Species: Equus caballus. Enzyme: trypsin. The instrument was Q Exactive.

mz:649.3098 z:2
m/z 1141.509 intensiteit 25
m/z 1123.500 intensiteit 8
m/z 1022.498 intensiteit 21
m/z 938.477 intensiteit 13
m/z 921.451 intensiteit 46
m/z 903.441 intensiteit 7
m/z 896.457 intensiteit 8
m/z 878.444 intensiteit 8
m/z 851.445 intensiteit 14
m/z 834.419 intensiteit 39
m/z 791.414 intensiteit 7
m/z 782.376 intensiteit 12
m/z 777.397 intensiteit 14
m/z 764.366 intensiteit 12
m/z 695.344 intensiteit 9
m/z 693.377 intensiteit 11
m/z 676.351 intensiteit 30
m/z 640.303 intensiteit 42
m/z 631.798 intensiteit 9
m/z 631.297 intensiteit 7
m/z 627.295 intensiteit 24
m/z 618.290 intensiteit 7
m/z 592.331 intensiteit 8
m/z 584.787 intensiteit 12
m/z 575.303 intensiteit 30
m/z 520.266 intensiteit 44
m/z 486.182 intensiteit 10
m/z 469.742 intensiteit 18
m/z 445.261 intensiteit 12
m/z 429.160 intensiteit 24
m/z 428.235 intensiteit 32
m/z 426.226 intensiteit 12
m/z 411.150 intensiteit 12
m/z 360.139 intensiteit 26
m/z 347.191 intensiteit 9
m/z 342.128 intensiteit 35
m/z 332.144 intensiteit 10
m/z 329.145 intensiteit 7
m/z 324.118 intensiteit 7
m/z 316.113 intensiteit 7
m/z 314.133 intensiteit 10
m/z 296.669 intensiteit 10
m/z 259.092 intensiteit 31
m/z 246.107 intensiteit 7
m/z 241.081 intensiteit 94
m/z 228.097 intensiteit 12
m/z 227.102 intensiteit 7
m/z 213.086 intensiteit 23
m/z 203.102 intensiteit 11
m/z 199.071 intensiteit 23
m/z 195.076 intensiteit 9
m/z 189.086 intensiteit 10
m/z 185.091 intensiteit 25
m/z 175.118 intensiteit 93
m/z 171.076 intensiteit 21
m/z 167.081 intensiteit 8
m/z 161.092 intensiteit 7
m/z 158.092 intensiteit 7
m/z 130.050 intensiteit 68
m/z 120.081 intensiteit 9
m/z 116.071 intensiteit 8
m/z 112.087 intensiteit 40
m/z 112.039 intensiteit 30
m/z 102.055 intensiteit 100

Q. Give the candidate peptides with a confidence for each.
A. [Acetyl]-SETSGTTFGGRR
Estimated confidence: firm

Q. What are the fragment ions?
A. a1 102.055; immonium R-NH3 112.087; immonium F 120.081; b1 130.050; y1-NH3 158.092; internal TS-CO 161.092; internal TS-H2O 171.076; y1 175.118; internal TT-H2O 185.091; internal TS 189.086; internal TT 203.102; internal TSG-H2O 228.097; b2-H2O 241.081; internal TSG 246.107; b2 259.092; a3 332.144; b3-H2O 342.128; y6++ 347.191; b3 360.139; y8++ 426.226; y4-NH3 428.235; b4-H2O 429.160; y4 445.261; y9++ 469.742; b5-H2O 486.182; y10++ 520.266; y5-NH3 575.303; y11++ 584.787; y5 592.331; p-H2O++ 640.303; y6-NH3 676.351; y6 693.377; y7-NH3 777.397; y8-NH3 834.419; y8 851.445; y9-NH3 921.451; y9 938.477; y10-NH3 1022.498; b11 1123.500

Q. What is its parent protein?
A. Coagulation factor XIII A chain (F13A1, F6UZI2), residues 2 to 13.

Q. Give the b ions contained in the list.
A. b1, b2, b3 and b11.

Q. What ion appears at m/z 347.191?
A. The signal at m/z 347.191 corresponds to y6++, namely the last 6 residues (TFGGRR), charge 2+.